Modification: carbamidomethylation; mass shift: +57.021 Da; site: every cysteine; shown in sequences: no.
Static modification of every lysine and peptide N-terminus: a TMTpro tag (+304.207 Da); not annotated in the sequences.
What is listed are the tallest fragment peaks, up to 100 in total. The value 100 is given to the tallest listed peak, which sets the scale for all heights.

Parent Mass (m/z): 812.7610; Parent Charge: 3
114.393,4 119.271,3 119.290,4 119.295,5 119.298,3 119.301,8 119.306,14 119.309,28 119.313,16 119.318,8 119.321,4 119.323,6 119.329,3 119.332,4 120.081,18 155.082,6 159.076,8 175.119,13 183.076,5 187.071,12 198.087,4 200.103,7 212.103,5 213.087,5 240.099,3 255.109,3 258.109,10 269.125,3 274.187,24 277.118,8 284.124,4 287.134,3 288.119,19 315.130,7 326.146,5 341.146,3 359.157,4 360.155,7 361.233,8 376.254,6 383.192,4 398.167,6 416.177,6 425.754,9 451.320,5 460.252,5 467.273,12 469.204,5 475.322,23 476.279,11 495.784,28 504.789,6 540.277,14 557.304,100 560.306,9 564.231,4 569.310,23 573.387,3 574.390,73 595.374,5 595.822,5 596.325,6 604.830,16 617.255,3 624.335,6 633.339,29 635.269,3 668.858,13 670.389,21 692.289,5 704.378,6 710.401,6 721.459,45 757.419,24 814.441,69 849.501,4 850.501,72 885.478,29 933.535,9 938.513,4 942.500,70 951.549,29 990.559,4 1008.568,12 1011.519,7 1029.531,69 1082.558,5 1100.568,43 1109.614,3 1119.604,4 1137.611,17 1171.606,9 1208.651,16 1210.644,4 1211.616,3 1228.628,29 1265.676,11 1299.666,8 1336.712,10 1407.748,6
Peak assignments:
mz,ion
175.119,y1
274.187,y2
460.252,y4
557.304,y5
670.389,y6
757.419,y7
814.441,y8
885.478,y9
942.500,y10
1029.531,y11
1100.568,y12
1171.606,y13
1228.628,y14
1299.666,y15
376.254,b1
475.322,b2
574.390,b3
721.459,b4
850.501,b5
951.549,b6
1008.568,b7
1137.611,b8
1208.651,b9
1265.676,b10
1336.712,b11
1407.748,b12
540.277,y5-NH3
1011.519,y11-H2O
1082.558,y12-H2O
933.535,b6-H2O
990.559,b7-H2O
1119.604,b8-H2O
1109.614,a8
155.082,internal-PG
159.076,internal-TG
187.071,internal-GE
200.103,internal-AGA
240.099,internal-GEA-H2O
258.109,internal-GEA
277.118,internal-FE
284.124,internal-PGE
287.134,internal-GAAS
288.119,internal-ETG
315.130,internal-GEAG
359.157,internal-TGEA
383.192,internal-PGEV
120.081,imm F
Rank 1: AVVFETGEAGAASGAGSLPGEVR
Chance of being right: 99%
Modifications: only the fixed ones; Formula: C99[13C]7H171N27[15N]2O36; Share of listed intensity explained: 71%; Backbone bonds with an ion: 21 of 22; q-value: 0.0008; Organism: Mus musculus; Precursor neutral mass: 2435.261 Da; Residues whose order the peaks leave open: G20-E21

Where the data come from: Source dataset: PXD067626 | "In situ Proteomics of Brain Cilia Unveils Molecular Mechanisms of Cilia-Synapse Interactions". Sampled organism(s): Mus musculus. Sample details: extract: streptavidin-enriched biotinylated proteins. The proteins underwent trypsin digestion. Which fragmentation method? HCD.